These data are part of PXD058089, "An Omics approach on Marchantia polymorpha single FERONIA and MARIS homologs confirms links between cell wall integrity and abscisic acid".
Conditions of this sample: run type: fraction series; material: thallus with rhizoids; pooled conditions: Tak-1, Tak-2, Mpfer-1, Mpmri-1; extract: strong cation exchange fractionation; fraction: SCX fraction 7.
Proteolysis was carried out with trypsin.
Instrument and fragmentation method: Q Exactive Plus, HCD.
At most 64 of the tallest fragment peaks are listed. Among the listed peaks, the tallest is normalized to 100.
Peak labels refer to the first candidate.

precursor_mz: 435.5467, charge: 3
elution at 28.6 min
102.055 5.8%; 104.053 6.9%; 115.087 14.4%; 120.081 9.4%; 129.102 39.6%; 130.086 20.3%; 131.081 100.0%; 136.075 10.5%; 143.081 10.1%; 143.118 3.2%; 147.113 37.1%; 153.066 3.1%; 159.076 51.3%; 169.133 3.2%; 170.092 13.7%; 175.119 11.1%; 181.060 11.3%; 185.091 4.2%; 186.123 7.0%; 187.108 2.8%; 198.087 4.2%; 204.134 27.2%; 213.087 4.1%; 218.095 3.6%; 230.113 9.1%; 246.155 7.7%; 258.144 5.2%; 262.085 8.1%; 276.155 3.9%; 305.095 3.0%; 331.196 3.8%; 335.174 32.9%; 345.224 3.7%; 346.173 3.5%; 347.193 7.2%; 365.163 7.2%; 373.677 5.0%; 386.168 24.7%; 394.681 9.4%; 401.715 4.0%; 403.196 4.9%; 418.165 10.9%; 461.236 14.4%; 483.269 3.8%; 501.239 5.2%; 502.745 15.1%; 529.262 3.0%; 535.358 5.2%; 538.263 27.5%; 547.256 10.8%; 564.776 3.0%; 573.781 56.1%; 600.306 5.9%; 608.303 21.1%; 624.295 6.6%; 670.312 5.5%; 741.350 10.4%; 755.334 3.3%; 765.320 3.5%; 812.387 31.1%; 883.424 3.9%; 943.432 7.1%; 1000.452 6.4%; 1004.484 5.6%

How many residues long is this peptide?
Number of residues: 13.

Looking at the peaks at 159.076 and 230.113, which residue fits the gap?
The step is 71.037; alanine (A) has residue mass 71.037 and matches it.

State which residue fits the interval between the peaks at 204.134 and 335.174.
Difference 131.040, in line with methionine (M) (residue mass 131.040).

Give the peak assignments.
147.113 y1
204.134 y2
335.174 y3
547.256 y5
401.715 y7++
1004.484 y9
502.745 y9++
538.263 y10++
573.781 y11++
159.076 b2
230.113 b3
129.102 y1-H2O
130.086 y1-NH3
186.123 y2-H2O
187.108 y2-NH3
529.262 y10-H2O++
564.776 y11-H2O++
741.350 b8-NH3
131.081 a2
115.087 int(AA-CO)
143.081 int(AA)
185.091 int(PD-CO)
213.087 int(PD)
104.053 immonium M

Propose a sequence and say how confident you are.
SAAASDRVPDMGK
Assignment confidence: 0.99
Competing matches: none

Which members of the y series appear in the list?
y1, y2, y3, y5, y7, y9, y10 and y11.

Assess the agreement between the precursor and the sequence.
Taking 435.5470 as the calculated m/z, the error equals -0.6 ppm.